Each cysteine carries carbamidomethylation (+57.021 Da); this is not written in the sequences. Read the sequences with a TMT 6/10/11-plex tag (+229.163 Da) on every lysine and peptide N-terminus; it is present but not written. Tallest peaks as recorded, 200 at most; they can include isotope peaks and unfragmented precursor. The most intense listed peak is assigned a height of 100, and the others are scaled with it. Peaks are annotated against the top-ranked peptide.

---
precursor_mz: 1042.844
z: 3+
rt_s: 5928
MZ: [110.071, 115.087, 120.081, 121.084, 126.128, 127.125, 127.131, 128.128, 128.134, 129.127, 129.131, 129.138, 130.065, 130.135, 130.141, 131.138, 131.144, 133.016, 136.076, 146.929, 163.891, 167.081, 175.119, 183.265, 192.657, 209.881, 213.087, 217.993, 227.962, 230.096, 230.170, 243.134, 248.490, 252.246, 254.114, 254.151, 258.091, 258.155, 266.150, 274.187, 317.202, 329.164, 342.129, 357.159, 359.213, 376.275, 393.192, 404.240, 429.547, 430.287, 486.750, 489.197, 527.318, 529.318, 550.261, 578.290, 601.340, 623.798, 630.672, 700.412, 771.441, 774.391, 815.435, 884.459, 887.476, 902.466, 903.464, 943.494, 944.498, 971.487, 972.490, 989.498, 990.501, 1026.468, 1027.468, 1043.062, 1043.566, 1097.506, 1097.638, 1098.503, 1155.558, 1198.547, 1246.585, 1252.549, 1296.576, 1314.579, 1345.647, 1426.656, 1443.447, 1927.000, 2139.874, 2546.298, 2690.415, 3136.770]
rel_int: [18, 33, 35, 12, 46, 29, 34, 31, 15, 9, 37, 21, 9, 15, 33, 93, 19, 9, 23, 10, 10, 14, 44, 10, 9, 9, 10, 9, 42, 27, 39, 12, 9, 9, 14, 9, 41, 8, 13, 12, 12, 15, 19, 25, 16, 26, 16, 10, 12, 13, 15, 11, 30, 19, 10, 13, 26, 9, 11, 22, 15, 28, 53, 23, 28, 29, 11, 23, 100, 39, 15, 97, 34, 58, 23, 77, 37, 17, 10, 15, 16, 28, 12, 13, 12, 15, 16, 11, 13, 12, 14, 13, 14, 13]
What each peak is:
mz,ion
175.119,y(1) +R
393.192,y(3) +SM
1026.468,y(9)
1097.506,y(10) +A
1198.547,y(11) +T
1426.656,y(13) +LD
359.213,b(1) +E
601.340,b(3) +IE
700.412,b(4) +V
815.435,b(5) +D
902.466,b(6) +S
989.498,b(7) +S
1246.585,b(9) +PC
1345.647,b(10) +V
884.459,b(6)-H2O
971.487,b(7)-H2O
357.159,internal PCV
120.081,immonium F
230.170,tag ion
126.128,reporter ion
127.125,reporter ion
127.131,reporter ion
128.128,reporter ion
128.134,reporter ion
129.127,reporter ion
129.131,reporter ion
129.138,reporter ion
130.135,reporter ion
130.141,reporter ion
131.138,reporter ion
131.144,reporter ion
903.464,b(6) M+1
972.490,b(7)-H2O M+1
990.501,b(7) M+1
1027.468,y(9) M+1
1098.503,y(10) M+1
ID: EIEVDSSPCVLEILDTAGTEQFASMR
Confidence in the match: very high
Bonds covered: 14 of 25
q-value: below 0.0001
From protein: small monomeric GTPase (Rap2l, O96692)
Residues: 43-68
Neutral mass: 3125.510 Da
Order not shown by the fragments: I2-E3, P8-C9, L11-I13, L14-D15, G18-A23, S24-M25

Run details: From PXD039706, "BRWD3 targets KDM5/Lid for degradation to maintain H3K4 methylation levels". Derived from Drosophila melanogaster. Conditions of this sample: material: embryos; time: 18-24 h after egg laying; extract: anti-HA immunoprecipitation; mixed conditions: BRWD3-HA IP and Oregon-R control IP, 3 replicates each. Proteins were subjected to digestion with trypsin. Spectra were recorded on Orbitrap Fusion using HCD fragmentation.